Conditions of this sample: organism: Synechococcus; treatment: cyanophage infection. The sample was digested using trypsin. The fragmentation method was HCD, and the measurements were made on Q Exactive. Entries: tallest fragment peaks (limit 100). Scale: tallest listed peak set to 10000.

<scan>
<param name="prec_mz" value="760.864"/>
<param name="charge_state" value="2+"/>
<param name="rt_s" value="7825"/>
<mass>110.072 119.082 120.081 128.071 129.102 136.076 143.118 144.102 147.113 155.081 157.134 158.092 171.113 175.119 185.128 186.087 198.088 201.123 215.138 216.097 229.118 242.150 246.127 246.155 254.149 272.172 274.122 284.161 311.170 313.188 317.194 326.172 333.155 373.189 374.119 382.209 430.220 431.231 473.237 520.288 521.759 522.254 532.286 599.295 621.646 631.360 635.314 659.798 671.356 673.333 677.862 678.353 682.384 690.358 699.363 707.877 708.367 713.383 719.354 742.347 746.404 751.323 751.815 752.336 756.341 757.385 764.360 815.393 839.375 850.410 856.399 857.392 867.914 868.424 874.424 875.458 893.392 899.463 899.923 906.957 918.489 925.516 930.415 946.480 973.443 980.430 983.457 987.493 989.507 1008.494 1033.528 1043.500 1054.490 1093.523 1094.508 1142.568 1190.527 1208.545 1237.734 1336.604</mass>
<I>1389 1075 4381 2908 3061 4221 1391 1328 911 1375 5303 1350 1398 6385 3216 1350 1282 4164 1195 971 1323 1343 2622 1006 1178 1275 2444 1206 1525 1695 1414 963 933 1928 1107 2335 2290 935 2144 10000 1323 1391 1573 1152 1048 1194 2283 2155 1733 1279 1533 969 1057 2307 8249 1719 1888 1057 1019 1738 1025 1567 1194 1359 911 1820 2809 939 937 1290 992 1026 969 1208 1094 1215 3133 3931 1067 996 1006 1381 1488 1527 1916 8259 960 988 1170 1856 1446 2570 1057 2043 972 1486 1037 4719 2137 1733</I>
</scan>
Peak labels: 175.119 is y1; 520.288 is y4; 635.314 is y5; 764.360 is y6; 893.392 is y7; 980.430 is y8; 1093.523 is y9; 1208.545 is y10; 1336.604 is y11; 185.128 is b2; 313.188 is b3; 158.092 is y1-NH3; 1190.527 is y10-H2O; 659.798 is y11-H2O²⁺; 157.134 is a2; 374.119 is internal-EED; 120.081 is immonium F
Shortlist:
- ALQS(+27.99)LSEEDPTFR	90%
Molecular formula: C65H101N17O25
Monoisotopic mass: 1519.7155 Da
Explained intensity: 32%
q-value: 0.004
Measured neutral mass: 1519.713 Da
Stretches of unproven order: A1-L2, P10-F12